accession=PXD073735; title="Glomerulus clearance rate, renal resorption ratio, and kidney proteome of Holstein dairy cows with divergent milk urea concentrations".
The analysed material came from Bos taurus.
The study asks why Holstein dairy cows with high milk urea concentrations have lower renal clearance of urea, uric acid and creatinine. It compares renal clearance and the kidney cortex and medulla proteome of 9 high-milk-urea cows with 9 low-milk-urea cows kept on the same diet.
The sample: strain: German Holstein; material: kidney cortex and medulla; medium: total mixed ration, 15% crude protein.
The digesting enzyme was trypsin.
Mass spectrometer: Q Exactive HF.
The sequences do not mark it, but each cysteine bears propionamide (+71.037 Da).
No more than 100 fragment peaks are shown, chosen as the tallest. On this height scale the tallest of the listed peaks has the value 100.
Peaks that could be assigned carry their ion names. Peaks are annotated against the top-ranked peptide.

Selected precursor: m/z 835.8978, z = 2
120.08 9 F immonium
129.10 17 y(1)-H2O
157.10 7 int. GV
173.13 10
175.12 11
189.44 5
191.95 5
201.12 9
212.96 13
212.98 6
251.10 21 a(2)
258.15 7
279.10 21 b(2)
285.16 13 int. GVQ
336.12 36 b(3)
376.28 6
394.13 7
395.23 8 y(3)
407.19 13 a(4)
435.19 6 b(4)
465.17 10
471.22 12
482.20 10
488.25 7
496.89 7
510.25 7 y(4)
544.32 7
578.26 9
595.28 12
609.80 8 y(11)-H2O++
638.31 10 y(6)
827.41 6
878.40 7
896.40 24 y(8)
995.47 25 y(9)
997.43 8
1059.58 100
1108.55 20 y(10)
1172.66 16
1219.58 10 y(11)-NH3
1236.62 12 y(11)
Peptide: DYGVQLVEEGADTFK (very high, 99%)
Mods: none
Chemical formula: C74H111N17O27
Theoretical neutral mass: 1669.7835 Da
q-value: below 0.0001
Protein's organism: Bos taurus
Precursor neutral mass: 1669.781 Da